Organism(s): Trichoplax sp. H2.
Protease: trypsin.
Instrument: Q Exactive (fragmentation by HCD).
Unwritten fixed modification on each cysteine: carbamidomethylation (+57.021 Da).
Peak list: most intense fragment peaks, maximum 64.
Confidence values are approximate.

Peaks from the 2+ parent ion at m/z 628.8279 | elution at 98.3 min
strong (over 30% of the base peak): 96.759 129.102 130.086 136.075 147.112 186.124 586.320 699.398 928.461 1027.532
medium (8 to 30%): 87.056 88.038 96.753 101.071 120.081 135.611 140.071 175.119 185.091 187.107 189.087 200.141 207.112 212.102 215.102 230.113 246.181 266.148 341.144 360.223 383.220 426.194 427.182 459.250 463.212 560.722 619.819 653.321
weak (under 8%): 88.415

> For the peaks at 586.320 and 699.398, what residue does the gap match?
The gap comes to 113.078. The residue that fits is leucine or isoleucine (L/I), residue mass 113.084.

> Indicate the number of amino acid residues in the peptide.
Length: 11 residues.

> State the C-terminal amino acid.
Residue: lysine (K).

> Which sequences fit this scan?
QTVDNLPENVK - 99%

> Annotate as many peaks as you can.
immonium N at 87.06; immonium D at 88.04; a1 at 101.07; y1-H2O at 129.10; y1-NH3 at 130.09; y1 at 147.11; internal VD-CO at 187.11; b2-H2O at 212.10; internal VD at 215.10; b2 at 230.11; y2 at 246.18; internal PEN at 341.14; y3 at 360.22; b4-H2O at 426.19; b4-NH3 at 427.18; y5 at 586.32; precursor-H2O++ at 619.82; b6-H2O at 653.32; y6 at 699.40; y8 at 928.46; y9 at 1027.53

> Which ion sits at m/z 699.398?
m/z 699.398, ion y6, the last 6 residues (LPENVK), charge 1+.

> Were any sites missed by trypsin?
Zero missed sites.